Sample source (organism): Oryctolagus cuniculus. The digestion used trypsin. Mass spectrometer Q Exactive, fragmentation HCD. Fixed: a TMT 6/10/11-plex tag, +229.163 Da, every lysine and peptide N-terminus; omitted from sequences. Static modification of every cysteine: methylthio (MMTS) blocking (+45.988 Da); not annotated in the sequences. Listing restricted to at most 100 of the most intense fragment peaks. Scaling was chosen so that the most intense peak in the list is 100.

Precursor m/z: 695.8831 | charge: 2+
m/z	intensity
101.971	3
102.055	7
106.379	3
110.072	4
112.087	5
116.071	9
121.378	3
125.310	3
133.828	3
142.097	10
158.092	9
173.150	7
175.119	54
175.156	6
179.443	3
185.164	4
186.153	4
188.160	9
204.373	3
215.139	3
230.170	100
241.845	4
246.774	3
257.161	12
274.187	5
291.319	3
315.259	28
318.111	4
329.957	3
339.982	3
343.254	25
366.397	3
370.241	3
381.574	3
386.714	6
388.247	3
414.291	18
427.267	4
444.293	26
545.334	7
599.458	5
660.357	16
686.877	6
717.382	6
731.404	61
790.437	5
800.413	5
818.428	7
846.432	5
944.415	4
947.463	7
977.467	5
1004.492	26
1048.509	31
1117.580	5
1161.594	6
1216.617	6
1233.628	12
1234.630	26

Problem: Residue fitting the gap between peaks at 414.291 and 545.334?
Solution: The step is 131.043; methionine (M) has residue mass 131.040 and matches it.

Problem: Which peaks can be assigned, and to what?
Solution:
y1+ +R: 175.119
y2+ +V: 274.187
y4+ +GL: 444.293
y7+ +GTE: 731.404
y8+ +D: 846.432
y9+ +M: 977.467
y10+ +A: 1048.509
b1+ +I: 343.254
b2+ +A: 414.291
b3+ +M: 545.334
b4+ +D: 660.357
b5+ +G: 717.382
b6+ +T: 818.428
b7+ +E: 947.463
b8+ +G: 1004.492
b9+ +L: 1117.580
y1-NH3+: 158.092
y2-NH3+: 257.161
y3-NH3+: 370.241
y4-NH3+: 427.267
b6-H2O+: 800.413
a1+: 315.259
a6+: 790.437
prec-H2O++: 686.877
int AMD: 318.111
Imm-E: 102.055
Imm-R-NH3: 112.087
intact tag: 230.170

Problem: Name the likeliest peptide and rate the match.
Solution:
1. IAMDGTEGLVR 99%